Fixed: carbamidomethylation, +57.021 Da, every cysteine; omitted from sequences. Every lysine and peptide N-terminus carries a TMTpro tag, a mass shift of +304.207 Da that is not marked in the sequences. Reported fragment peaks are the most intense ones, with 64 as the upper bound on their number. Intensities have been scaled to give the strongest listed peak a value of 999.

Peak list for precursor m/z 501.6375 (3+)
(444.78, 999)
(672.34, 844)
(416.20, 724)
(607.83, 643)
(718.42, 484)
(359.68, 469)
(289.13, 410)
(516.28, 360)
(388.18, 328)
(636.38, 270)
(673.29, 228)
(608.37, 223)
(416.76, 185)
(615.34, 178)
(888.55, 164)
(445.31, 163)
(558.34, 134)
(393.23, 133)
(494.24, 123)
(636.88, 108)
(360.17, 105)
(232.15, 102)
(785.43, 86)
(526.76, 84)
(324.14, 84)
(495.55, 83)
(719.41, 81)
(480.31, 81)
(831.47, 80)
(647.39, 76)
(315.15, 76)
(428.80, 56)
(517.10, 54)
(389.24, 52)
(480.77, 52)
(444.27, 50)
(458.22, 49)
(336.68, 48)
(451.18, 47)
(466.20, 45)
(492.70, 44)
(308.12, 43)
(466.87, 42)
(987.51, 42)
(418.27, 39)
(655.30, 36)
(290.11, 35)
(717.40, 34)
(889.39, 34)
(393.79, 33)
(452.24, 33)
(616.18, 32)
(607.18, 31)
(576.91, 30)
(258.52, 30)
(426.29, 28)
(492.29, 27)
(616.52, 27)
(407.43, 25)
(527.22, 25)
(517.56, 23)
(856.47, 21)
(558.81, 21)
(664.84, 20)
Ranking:
  LTQALGVQVGGR, probability 99%
Elemental formula: C59[13C]7H116N18[15N]2O19; Calculated monoisotopic mass: 1501.8901 Da; Error: +0.4 ppm; Bond coverage: 10 of 11; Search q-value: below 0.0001; Source protein: Ribosomal RNA small subunit methyltransferase I (rsmI, A0A291Q9S1); Taxon: Streptomyces formicae; Measured neutral mass: 1501.891 Da
Annotated peaks: y2 at 232.15, y3 at 289.13, y4 at 388.18, y5 at 516.28, y6 at 615.34, y6++ at 308.12, y7 at 672.34, y7++ at 336.68, y8 at 785.43, y8++ at 393.23, y9 at 856.47, y9++ at 428.80, y10++ at 492.70, b1 at 418.27, b3 at 647.39, b4 at 718.42, b4++ at 359.68, b5 at 831.47, b6 at 888.55, b6++ at 444.78, b7 at 987.51, b7++ at 494.24, b8++ at 558.34, b9++ at 607.83, b10++ at 636.38, y4 M+1 at 389.24, y5 M+1 at 517.10, y6 M+1 at 616.18, y7 M+1 at 673.29, b4 M+1 at 719.41, b6 M+1 at 889.39

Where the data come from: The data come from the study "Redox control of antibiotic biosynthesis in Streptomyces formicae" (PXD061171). Organism(s): Streptomyces formicae. Proteolytic enzyme: trypsin. Instrument: Orbitrap Eclipse; fragmentation: CID. Fragment tolerance: 0.5 m/z.